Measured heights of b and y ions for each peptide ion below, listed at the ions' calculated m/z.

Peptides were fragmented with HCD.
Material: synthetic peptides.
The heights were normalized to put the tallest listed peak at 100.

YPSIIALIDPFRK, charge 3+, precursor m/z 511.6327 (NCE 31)
	147.1128, 2 = y1
	261.1234, 9 = b2
	274.1712, 57 = y4^2+
	303.2139, 1 = y2
	331.6847, 9 = y5^2+
	348.1554, 2 = b3
	388.2267, 5 = y6^2+
	444.7687, 4 = y7^2+
	450.2823, 7 = y3
	461.2395, 3 = b4
	480.2873, 7 = y8^2+
	536.8293, 12 = y9^2+
	547.3351, 100 = y4
	574.3235, 6 = b5
	593.3713, 6 = y10^2+
	636.8873, 24 = y11^2+
	645.3607, 23 = b6
	662.3621, 46 = y5
	685.4138, 24 = y12^2+
	758.4447, 13 = b7
	775.4461, 24 = y6
	871.5287, 1 = b8
	888.5302, 12 = y7
	959.5673, 17 = y8
	986.5557, 2 = b9
	1072.6514, 6 = y9
	1185.7354, 1 = y10
	1272.7675, 1 = y11

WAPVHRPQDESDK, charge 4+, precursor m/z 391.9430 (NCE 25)
	147.1128, 19 = y1
	258.1237, 4 = b2
	262.1397, 5 = y2
	349.1718, 12 = y3
	371.1758, 18 = y9^3+
	404.1985, 4 = y10^3+
	409.6800, 9 = y7^2+
	436.5495, 86 = y11^3+
	460.2285, 100 = y12^3+
	478.2144, 9 = y4
	487.7305, 30 = y8^2+
	556.2599, 83 = y9^2+
	593.2413, 6 = y5
	605.7942, 37 = y10^2+
	654.3206, 17 = y11^2+
	818.3527, 6 = y7

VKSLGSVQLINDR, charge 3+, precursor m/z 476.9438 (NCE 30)
	175.1190, 29 = y1
	228.1707, 6 = b2
	259.1401, 9 = y4^2+
	286.6738, 2 = b6^2+
	290.1459, 5 = y2
	315.2027, 3 = b3
	379.7114, 3 = y6^2+
	400.2372, 7 = b8^2+
	404.1888, 69 = y3
	501.2724, 6 = y9^2+
	517.2729, 100 = y4
	572.3402, 36 = b6
	630.3569, 100 = y5
	671.4086, 20 = b7
	758.4155, 39 = y6
	799.4672, 19 = b8
	912.5513, 9 = b9